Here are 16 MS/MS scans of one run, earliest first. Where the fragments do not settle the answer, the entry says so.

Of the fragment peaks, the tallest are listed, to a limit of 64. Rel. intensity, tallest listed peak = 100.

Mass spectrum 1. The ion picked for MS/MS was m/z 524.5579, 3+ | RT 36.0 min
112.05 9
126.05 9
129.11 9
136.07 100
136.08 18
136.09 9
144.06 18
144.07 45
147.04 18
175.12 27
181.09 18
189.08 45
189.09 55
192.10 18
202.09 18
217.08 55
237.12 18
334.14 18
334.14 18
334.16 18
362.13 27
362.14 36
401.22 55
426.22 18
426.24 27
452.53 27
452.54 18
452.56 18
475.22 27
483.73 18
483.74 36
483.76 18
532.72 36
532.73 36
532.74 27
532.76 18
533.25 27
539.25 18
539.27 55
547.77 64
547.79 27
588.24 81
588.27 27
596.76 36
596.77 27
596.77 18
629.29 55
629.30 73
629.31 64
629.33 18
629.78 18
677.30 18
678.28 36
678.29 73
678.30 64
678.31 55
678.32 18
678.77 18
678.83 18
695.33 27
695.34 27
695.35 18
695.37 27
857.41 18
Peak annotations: 175.12 (y1) | 189.09 (a2) | 217.08 (b2) | 362.13 (b3-H2O) | 401.22 (y3) | 426.24 (y7-H3PO4++) | 452.53 (y10+++) | 475.22 (y7++) | 483.74 (y8-H3PO4++) | 532.73 (y8++) | 547.77 (y9-H3PO4++) | 588.24 (y9-NH3++) | 596.76 (y9++) | 629.30 (y10-H3PO4++) | 678.29 (y10++) | 695.35 (y6-H3PO4)
Candidates, best first:
  DTYQDRPQS(ph)PER (prob. 99%)

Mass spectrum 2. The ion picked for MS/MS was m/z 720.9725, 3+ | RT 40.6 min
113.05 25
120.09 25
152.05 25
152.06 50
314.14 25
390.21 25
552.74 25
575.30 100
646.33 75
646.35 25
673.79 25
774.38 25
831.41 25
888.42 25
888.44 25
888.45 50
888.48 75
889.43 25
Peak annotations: 390.21 (y3) | 575.30 (y5) | 646.33 (y6) | 774.38 (y8) | 831.41 (y9) | 888.42 (y10)
Candidates, best first:
  RGSGGGDS(ph)FEDGAGGGAAGQQSR (prob. 45%)
  RGS(ph)GGGDSFEDGAGGGAAGQQSR (prob. 45%)

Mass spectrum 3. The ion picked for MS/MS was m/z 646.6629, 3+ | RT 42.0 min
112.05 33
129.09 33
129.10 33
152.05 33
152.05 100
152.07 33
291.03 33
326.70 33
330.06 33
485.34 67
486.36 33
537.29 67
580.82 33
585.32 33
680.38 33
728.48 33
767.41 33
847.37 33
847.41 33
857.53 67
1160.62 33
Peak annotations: 485.34 (y4) | 537.29 (y10++) | 580.82 (y11++) | 680.38 (b8-H3PO4) | 728.48 (y7) | 767.41 (b9-H3PO4) | 847.37 (b9-H2O) | 857.53 (y8) | 1160.62 (y11)
Candidates, best first:
  KAASGS(ph)PVSSEESGVPLKK (prob. 50%)
  KAAS(ph)GSPVSSEESGVPLKK (prob. 10%)

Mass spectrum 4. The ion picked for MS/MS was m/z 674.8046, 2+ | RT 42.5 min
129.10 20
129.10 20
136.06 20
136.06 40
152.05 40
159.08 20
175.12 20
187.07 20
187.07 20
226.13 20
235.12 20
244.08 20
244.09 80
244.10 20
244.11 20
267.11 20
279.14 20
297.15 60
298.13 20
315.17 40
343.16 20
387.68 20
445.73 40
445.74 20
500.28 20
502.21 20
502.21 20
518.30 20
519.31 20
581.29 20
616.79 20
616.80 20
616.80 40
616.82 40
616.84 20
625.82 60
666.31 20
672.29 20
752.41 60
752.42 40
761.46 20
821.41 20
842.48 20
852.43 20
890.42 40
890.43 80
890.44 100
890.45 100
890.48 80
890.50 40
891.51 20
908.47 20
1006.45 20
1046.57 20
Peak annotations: 159.08 (a2) | 175.12 (y1) | 187.07 (b2) | 244.09 (b3) | 315.17 (a4) | 343.16 (b4) | 500.28 (y4-H2O) | 518.30 (y4) | 625.82 (precursor-H3PO4++) | 752.41 (y6) | 821.41 (y7-H3PO4) | 908.47 (y8-H3PO4) | 1006.45 (y8)
Candidates, best first:
  ADGVSS(ph)PHELTR (prob. 95%)

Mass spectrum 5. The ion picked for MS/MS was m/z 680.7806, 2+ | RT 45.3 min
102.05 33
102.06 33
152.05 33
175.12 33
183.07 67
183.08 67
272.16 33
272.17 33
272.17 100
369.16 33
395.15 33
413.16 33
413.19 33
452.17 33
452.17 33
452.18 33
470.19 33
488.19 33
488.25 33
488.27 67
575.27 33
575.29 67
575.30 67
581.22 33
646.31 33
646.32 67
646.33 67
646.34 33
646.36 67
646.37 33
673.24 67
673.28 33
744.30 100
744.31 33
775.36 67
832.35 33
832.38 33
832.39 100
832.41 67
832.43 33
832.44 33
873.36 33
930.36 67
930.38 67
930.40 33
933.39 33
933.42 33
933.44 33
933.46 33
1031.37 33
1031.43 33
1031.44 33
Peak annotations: 102.06 (a1) | 175.12 (y1) | 183.08 (b2-H2O) | 272.17 (y2) | 413.16 (b4-H2O) | 470.19 (b5-H2O) | 488.19 (b5) | 488.25 (y4-H3PO4) | 575.29 (y5-H3PO4) | 646.33 (y6-H3PO4) | 673.28 (y5) | 744.31 (y6) | 775.36 (y7-H3PO4) | 832.39 (y8-H3PO4) | 873.36 (y7) | 930.38 (y8) | 933.44 (y9-H3PO4) | 1031.43 (y9)
Candidates, best first:
  EAETGEASFS(ph)PR (prob. 95%)

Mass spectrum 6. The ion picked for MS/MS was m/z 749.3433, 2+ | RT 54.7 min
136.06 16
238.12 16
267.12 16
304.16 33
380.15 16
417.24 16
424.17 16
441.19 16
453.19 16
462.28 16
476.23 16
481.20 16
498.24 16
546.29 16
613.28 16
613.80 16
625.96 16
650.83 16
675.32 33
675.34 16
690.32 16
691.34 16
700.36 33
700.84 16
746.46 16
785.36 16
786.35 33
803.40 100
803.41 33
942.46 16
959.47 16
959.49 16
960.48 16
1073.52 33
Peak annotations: 304.16 (y2) | 498.24 (b6-H3PO4) | 546.29 (y4) | 675.34 (y5) | 700.36 (precursor-H3PO4++) | 803.40 (y6) | 942.46 (y8-NH3) | 959.49 (y8) | 960.48 (y8 iso1)
Candidates, best first:
  VGS(ph)TNGVQEELER (prob. 60%)
  VGST(ph)NGVQEELER (prob. 40%)

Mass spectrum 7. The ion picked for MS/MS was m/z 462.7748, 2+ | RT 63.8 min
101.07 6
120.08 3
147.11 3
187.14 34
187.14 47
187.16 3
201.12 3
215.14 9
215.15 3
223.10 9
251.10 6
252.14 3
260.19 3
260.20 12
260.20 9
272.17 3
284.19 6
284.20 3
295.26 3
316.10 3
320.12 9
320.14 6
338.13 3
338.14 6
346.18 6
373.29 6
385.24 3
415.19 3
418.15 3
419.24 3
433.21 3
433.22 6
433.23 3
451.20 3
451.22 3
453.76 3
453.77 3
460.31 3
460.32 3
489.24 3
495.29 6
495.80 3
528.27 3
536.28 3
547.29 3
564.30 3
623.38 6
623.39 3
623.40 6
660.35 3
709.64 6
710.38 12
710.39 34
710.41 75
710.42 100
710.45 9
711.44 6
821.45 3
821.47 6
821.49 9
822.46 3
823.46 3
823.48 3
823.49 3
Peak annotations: 187.14 (a2) | 215.14 (b2) | 260.20 (y2) | 373.29 (y3) | 453.77 (precursor-H2O++) | 460.31 (y4) | 623.38 (y5) | 710.41 (y6) | 823.49 (y7)
Candidates, best first:
  TLSYSILK (prob. 99%)

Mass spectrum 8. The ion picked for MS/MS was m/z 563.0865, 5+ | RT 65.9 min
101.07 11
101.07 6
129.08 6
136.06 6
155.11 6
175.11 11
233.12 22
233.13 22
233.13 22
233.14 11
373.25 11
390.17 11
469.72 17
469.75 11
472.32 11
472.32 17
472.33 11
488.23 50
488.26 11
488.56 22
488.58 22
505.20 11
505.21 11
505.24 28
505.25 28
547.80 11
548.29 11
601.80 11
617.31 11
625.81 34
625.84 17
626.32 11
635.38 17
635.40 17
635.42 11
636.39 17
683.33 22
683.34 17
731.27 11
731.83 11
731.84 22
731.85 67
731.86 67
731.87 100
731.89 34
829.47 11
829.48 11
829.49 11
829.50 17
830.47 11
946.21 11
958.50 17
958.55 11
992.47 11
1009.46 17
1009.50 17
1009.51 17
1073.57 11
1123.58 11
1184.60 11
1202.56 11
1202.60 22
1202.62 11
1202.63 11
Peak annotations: 373.25 (y3) | 390.17 (internal EM(ox)L) | 469.72 (b8++) | 472.32 (y4) | 488.23 (y12+++) | 505.20 (internal EM(ox)LD) | 505.24 (b9++) | 601.80 (y10++) | 617.31 (b11-NH3++) | 625.81 (b11++) | 635.38 (y5) | 683.33 (y11++) | 731.85 (y12++) | 829.47 (y7) | 958.50 (y8) | 1009.46 (b9) | 1202.60 (y10)
Candidates, best first:
  KPAHEM(ox)LDALQVPYEDEGHYVVVR (prob. 90%)

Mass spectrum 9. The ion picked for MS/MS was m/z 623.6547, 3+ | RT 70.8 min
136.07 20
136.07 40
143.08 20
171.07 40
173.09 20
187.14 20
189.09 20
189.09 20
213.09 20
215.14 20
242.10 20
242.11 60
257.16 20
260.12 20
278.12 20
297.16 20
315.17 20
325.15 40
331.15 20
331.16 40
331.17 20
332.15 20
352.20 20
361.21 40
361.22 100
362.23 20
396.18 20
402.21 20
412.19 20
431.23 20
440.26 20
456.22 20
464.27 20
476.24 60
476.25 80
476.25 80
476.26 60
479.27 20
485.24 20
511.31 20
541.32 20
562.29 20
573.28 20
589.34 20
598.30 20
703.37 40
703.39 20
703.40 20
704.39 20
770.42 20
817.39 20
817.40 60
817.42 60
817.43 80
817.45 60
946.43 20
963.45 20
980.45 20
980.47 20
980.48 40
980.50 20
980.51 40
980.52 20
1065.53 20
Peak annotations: 136.07 (Y immonium) | 189.09 (b2) | 242.11 (b3-H2O) | 257.16 (y2-NH3) | 260.12 (b3) | 331.16 (b4) | 361.22 (y3) | 476.25 (y4) | 485.24 (b6-H2O) | 703.37 (y6) | 817.42 (y7) | 963.45 (y8-NH3) | 980.48 (y8)
Candidates, best first:
  STAAATLTATYNNLDSVR (prob. 90%)

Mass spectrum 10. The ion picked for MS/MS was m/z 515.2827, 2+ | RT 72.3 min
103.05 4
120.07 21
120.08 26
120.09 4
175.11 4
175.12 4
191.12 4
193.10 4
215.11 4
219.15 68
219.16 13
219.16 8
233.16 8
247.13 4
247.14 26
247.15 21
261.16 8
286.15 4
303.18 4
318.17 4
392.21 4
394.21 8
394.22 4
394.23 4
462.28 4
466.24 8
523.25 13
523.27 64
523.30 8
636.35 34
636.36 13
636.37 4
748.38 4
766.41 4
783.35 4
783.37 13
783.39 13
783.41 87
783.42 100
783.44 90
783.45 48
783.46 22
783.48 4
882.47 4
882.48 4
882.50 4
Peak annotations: 120.08 (F immonium) | 175.12 (y1) | 219.15 (a2) | 286.15 (y2-NH3) | 303.18 (y2) | 392.21 (y6++) | 394.21 (b3) | 466.24 (y3) | 523.27 (y4) | 636.35 (y5) | 783.41 (y6) | 882.48 (y7)
Candidates, best first:
  FVFLGYQR (prob. 99%)

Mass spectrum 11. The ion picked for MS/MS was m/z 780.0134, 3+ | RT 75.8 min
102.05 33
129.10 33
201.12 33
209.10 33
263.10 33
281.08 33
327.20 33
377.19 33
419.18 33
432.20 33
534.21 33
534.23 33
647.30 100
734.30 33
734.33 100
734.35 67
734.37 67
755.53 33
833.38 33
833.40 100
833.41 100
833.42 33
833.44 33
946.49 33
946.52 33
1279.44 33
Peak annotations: 419.18 (y3) | 534.21 (y4) | 647.30 (y5) | 734.33 (y6) | 833.40 (y7) | 946.49 (y8) | 1279.44 (b12)
Candidates, best first:
  LEDDDGEDM(ox)EGGLLVSLDEDR (prob. 90%)

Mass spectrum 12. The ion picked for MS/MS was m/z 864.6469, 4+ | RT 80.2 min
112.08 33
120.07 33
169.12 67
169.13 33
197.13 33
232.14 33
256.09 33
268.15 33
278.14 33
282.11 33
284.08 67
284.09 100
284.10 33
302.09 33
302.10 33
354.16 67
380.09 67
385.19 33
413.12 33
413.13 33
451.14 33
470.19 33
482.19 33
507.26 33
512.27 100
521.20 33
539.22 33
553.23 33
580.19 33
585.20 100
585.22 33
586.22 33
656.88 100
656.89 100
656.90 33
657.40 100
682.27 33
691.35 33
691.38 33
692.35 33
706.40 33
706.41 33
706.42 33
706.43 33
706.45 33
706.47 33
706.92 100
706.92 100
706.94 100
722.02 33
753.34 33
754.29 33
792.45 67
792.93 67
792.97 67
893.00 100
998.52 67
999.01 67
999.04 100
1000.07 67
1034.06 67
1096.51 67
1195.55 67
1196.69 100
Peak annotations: 169.13 (a2) | 197.13 (b2) | 507.26 (y5) | 656.88 (y13++) | 691.35 (y7) | 706.41 (y14++) | 792.45 (y16++) | 1195.55 (b12-H3PO4)
Candidates, best first:
  VPMS(ph)PVGSDDEVPS(ph)DAEGDVPVVGIRPSGGAFR (prob. 40%)
  VPMS(ph)PVGS(ph)DDEVPSDAEGDVPVVGIRPSGGAFR (prob. 15%)
  VPMSPVGS(ph)DDEVPS(ph)DAEGDVPVVGIRPSGGAFR (prob. 10%)

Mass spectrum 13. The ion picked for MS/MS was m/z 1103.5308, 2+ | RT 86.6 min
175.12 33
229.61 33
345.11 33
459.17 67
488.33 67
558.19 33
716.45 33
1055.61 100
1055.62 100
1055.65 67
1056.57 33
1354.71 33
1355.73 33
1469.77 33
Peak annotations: 175.12 (y1) | 345.11 (b4) | 488.33 (y4) | 1055.61 (y9) | 1354.71 (y12)
Candidates, best first:
  DGGDTEYNPSDPEIIDLLSR (prob. 90%)

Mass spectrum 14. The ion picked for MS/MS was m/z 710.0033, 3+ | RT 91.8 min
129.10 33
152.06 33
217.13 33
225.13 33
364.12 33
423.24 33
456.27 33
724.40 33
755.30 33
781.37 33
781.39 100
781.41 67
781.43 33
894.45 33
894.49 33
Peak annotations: 364.12 (b3) | 423.24 (y3) | 724.40 (y6) | 755.30 (b6) | 781.41 (y7) | 894.49 (y8)
Candidates, best first:
  TDM(ox)VEYFGM(ox)QLGGMLFTR (prob. 90%)

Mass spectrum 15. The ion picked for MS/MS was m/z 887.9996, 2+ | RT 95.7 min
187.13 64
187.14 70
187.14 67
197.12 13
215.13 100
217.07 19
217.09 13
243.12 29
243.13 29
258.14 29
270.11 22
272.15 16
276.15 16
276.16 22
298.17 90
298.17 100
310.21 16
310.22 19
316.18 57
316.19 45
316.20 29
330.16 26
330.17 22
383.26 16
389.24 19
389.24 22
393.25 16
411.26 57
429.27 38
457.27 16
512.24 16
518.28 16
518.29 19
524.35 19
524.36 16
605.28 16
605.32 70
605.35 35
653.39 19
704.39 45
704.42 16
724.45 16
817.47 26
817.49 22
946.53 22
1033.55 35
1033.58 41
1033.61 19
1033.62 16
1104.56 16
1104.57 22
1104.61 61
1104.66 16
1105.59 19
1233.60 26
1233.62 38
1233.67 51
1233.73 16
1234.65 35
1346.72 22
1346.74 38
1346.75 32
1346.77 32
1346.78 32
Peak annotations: 187.14 (a2) | 215.13 (b2) | 276.16 (y2) | 298.17 (b3-H2O) | 316.18 (b3) | 389.24 (y3) | 411.26 (b4-H2O) | 429.27 (b4) | 457.27 (internal TLLE) | 518.28 (y4) | 524.35 (b5-H2O) | 605.32 (y5) | 653.39 (b6-H2O) | 704.39 (y6) | 817.47 (y7) | 1033.55 (y9) | 1104.57 (y10) | 1233.62 (y11) | 1346.72 (y12)
Candidates, best first:
  TLTLLEASELVSEIEK (prob. 99%)

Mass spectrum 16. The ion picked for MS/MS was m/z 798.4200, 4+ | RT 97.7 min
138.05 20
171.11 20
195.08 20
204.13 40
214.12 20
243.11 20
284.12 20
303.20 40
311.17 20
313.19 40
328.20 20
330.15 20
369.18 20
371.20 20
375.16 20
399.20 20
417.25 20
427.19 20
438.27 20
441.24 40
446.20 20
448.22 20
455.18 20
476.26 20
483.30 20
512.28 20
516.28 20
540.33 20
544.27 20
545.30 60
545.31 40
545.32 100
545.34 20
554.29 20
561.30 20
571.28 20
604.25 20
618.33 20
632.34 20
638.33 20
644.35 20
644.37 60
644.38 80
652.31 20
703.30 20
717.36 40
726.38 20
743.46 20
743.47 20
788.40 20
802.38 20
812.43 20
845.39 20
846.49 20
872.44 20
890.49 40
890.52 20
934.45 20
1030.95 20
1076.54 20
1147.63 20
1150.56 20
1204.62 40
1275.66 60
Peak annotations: 171.11 (b2) | 204.13 (y2) | 243.11 (internal GAN) | 313.19 (internal VAAA) | 371.20 (internal EVAA) | 417.25 (y4) | 544.27 (b5-NH3) | 545.31 (y6) | 561.30 (b5) | 632.34 (b6) | 638.33 (y14++) | 644.38 (y7) | 788.40 (b8-H2O) | 890.49 (y9) | 934.45 (b10) | 1076.54 (b12) | 1275.66 (y14)
Candidates, best first:
  VAINYASSAGAAEEVAAAVVAAGGEAM(ox)VVGANVGK (prob. 90%)

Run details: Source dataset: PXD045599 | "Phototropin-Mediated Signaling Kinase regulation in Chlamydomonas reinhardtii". Species of origin: Chlamydomonas reinhardtii. Phosphoproteomics of Chlamydomonas reinhardtii wild type and phototropin mutant cells to find kinases in the phototropin signaling pathway. Cells were dark acclimated and then exposed to blue light. Digestion: trypsin. Measured on TripleTOF 5600.